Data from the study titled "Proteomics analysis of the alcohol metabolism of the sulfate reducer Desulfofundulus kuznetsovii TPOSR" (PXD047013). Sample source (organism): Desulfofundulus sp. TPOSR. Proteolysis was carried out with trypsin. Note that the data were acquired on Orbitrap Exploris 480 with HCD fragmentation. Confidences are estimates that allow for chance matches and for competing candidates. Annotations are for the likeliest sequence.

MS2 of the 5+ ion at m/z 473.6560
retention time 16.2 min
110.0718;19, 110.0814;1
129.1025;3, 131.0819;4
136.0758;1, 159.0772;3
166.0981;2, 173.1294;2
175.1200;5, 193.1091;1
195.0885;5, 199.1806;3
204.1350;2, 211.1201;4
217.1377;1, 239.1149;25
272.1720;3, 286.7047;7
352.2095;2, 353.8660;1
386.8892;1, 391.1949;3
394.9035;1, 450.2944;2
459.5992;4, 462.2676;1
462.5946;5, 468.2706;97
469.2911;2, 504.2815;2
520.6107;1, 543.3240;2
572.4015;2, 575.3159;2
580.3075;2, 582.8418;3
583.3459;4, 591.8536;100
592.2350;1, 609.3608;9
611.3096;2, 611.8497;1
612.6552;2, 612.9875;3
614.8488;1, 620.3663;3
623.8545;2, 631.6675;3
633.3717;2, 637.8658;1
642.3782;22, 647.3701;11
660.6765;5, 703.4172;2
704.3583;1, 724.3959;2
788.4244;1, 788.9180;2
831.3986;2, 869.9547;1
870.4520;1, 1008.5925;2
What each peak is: 110.0718 immonium H, 136.0758 immonium Y, 175.1200 y(1), 199.1806 a(2), 272.1720 y(2), 580.3075 y(15)+++, 612.6552 b(18)+++, 612.9875 b(18)+++ 13C, 631.6675 y(17)+++, 660.6765 y(18)+++, 724.3959 y(13)++, 788.4244 y(14)++, 869.9547 y(15)++, 870.4520 y(15)++ 13C
Hits:
1. ILSASGPYQGHLVRPSDGKEPR | 0.90
Mods: none; Chemical formula: C103H166N32O32; Calculated monoisotopic mass: 2363.2346 Da; Precursor mass error: +3.8 ppm; Matched intensity: 13%; Bonds covered: 8 of 21; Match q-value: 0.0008; Precursor neutral mass: 2363.244 Da; Order not shown by the fragments: I1-A4, G6-P7, G10-G18, K19-E20